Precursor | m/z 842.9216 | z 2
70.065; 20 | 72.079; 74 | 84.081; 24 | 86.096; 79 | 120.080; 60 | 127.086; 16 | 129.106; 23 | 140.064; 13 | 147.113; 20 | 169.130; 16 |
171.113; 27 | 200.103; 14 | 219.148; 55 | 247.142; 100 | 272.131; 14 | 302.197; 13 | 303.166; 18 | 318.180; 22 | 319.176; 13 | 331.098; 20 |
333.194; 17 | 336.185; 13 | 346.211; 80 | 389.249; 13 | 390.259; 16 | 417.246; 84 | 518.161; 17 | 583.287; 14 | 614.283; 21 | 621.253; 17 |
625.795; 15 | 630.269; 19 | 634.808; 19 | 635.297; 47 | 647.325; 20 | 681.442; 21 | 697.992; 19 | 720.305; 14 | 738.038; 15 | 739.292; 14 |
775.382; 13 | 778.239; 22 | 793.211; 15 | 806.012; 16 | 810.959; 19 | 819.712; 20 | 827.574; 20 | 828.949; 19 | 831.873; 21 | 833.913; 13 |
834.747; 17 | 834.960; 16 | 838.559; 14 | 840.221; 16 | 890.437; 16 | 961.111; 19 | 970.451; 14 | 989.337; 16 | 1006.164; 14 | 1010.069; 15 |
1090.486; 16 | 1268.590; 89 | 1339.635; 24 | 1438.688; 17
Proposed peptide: FVVAPTTISEC(cam)FWK
Posterior probability: 90%
PTMs: carbamidomethylation on C11 | Matched intensity: 50% | Measured neutral mass: 1683.829 Da | Residues whose order the peaks leave open: F1-V2, P5-F12
Assigned peaks:
- 70.065: Imm-P
- 72.079: Imm-V
- 84.081: Imm-K-17
- 86.096: Imm-L/I
- 120.080: Imm-F
- 147.113: y1
- 171.113: int(VA)
- 219.148: a2
- 247.142: b2
- 333.194: y2
- 346.211: b3
- 417.246: b4
- 625.795: y10-18^2+
- 634.808: y10^2+
- 833.913: precursor-18^2+
- 1268.590: y10
- 1339.635: y11
- 1438.688: y12

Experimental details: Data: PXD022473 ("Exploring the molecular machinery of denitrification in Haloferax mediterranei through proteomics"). This one is from Haloferax mediterranei ATCC 33500. The enzyme used for digestion was trypsin. Peptides were fragmented with CID.